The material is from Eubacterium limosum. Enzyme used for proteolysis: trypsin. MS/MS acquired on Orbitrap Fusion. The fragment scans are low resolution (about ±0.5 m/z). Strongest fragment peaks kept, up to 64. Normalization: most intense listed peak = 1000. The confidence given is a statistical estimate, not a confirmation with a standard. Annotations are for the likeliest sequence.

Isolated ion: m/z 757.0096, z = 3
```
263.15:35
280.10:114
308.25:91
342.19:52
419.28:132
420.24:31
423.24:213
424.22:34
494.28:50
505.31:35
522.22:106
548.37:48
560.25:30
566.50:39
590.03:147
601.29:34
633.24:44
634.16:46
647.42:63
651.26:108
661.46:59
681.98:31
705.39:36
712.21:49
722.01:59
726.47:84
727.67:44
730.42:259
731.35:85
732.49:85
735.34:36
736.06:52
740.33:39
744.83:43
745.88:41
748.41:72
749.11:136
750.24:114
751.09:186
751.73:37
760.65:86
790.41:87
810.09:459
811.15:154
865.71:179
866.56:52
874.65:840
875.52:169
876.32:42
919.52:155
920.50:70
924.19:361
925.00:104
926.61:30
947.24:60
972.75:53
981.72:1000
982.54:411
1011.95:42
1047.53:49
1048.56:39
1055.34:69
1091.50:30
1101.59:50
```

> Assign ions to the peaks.
y3 +PFR = 419.28 | y4 +E = 548.37 | y5 +L = 661.46 | y6 +E = 790.41 | y7 +E = 919.52 | y8 +K = 1047.53 | y9++ +M = 590.03 | y10++ +D = 647.42 | y12++ +PE = 760.65 | y13++ +V = 810.09 | y14++ +E = 874.65 | y15++ +V = 924.19 | y16++ +D = 981.72 | b2 +C[Carbamidomethyl]F = 308.25 | b3 +D = 423.24 | b4 +V = 522.22 | b5 +E = 651.26 | b9 = 1091.50 | b12++ +MKE = 740.33 | b5-H2O = 633.24 | a2 = 280.10 | a4 = 494.28 | precursor-H2O+++ = 751.09 | y3 M+1 = 420.24 | b3 M+1 = 424.22 | y7 M+1 = 920.50 | y8 M+1 = 1048.56

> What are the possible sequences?
C[Carbamidomethyl]FDVEVPEDMKEELEPFR
Confidence: very strong, 99%
Other candidates: none found

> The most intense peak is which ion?
Ion y16++ is the peak at m/z 981.72: the last 16 residues (DVEVPEDMKEELEPFR), charge 2+.

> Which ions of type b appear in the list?
b2, b3, b4, b5, b9 and b12.